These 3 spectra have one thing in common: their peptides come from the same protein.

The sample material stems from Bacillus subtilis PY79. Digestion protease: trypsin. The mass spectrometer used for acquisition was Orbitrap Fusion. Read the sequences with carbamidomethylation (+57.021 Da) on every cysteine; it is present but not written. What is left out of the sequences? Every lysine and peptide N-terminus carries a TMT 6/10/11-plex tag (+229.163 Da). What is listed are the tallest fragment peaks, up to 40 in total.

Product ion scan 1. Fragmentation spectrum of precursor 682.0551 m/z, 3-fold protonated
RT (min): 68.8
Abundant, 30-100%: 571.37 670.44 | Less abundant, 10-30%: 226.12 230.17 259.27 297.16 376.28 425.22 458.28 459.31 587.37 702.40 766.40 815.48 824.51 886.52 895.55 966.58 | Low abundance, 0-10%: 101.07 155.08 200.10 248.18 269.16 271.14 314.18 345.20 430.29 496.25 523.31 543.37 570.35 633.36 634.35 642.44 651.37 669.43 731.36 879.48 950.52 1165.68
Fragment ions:
y1 376.28
y2 523.31
y3 651.37
y4 766.40
y5 879.48
y6 950.52
b1 345.20
b2 458.28
b3 571.37
b4 670.44
b6 824.51
b7 895.55
b8 966.58
b10 1165.68
y2-CH4SO 459.31
y3-CH4SO 587.37
y3-H2O 633.36
y3-NH3 634.35
y4-CH4SO 702.40
y5-CH4SO 815.48
y6-CH4SO 886.52
a2 430.29
a3 543.37
a4 642.44
internal PG 155.08
internal AQ 200.10
internal PGA 226.12
internal AAQ 271.14
internal PGAA 297.16
internal PGAAQ 425.22
internal PGAAQA 496.25
Imm-Q 101.07
cleaved tag 230.17
Candidate: DLLVPGAAQAIDQM[+15.9949]K
Assignment confidence: high, 99%

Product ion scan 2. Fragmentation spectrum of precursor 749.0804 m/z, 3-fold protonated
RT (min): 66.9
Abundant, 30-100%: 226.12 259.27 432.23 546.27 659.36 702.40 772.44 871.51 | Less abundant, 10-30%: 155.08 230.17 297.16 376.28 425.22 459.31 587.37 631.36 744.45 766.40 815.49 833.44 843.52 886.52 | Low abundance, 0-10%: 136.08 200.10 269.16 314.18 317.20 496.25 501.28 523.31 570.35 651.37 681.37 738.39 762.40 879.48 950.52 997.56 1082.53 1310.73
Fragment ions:
y1 376.28
y2 523.31
y3 651.37
y4 766.40
y5 879.48
y6 950.52
b1 317.20
b3 546.27
b4 659.36
b5 772.44
b6 871.51
y2-CH4SO 459.31
y3-CH4SO 587.37
y4-CH4SO 702.40
y5-CH4SO 815.49
y6-CH4SO 886.52
y11-CH4SO 1310.73
a4 631.36
a5 744.45
a6 843.52
internal PG 155.08
internal AQ 200.10
internal PGA 226.12
internal PGAA 297.16
internal PGAAQ 425.22
internal PGAAQA 496.25
cleaved tag 230.17
Candidate: SNDLLVPGAAQAIDQM[+15.9949]K
Assignment confidence: high, 99%

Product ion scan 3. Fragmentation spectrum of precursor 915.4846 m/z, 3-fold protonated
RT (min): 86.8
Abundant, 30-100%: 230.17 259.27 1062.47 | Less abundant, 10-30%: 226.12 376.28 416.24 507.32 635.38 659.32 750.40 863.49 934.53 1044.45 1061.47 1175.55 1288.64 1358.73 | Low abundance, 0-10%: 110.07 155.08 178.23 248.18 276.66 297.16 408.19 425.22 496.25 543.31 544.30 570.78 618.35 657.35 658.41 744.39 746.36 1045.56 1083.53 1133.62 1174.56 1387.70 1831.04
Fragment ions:
y1 376.28
y2 507.32
y3 635.38
y4 750.40
y5 863.49
y6 934.53
y8 1133.62
y11 1358.73
b3 543.31
b4 657.35
b5 744.39
b8 1061.47
b9 1174.56
y3-NH3 618.35
y7-NH3 1045.56
b8-NH3 1044.45
internal PGA 226.12
internal PGAA 297.16
internal PGAAQ 425.22
internal PGAAQA 496.25
cleaved tag 230.17
Candidate: ANQNSSN[+0.9840]DLLVPGAAQAIDQMK
Assignment confidence: fairly high, 90%

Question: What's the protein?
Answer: Small, acid-soluble spore protein B (sspB, P04832).

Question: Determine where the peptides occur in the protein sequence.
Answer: ANQNSSNDLLVPGAAQAIDQMK (2-23), SNDLLVPGAAQAIDQMK (7-23), DLLVPGAAQAIDQMK (9-23).

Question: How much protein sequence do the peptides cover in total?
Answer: Sequence coverage is 33% (22 of 67 residues).